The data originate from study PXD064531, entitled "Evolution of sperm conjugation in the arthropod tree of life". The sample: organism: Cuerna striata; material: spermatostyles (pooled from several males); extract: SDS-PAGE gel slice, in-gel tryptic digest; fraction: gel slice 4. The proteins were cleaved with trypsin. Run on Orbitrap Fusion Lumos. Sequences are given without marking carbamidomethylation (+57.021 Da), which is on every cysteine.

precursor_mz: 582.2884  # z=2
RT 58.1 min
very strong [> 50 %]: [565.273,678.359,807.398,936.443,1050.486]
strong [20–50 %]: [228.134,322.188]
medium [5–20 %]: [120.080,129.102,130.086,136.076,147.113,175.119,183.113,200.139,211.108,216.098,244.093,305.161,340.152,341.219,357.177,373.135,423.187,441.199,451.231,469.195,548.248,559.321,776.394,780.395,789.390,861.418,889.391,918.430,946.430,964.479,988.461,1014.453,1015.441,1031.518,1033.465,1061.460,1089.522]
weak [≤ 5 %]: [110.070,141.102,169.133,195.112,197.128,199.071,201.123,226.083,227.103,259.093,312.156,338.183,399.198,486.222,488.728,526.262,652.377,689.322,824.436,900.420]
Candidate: LNEEINEFR
Certainty: 99%
PTMs: none | Monoisotopic mass: 1162.5619 Da | Error: +0.3 ppm | Share of listed intensity explained: 69% | Measured neutral mass: 1162.562 Da
What each peak is: immonium F at 120.080 | y1+ at 175.119 | a2+ at 200.139 | b2-NH3+ at 211.108 | int NE-CO at 216.098 | int NE-H2O at 226.083 | b2+ at 228.134 | int NE at 244.093 | int EE at 259.093 | y2-NH3+ at 305.161 | y2+ at 322.188 | b3-NH3+ at 340.152 | b3+ at 357.177 | int NEE at 373.135 | y3+ at 451.231 | b4-NH3+ at 469.195 | b4+ at 486.222 | y4-NH3+ at 548.248 | y4+ at 565.273 | y5+ at 678.359 | y6-H2O+ at 789.390 | y6+ at 807.398 | y7-H2O+ at 918.430 | y7+ at 936.443 | y8-NH3+ at 1033.465 | y8+ at 1050.486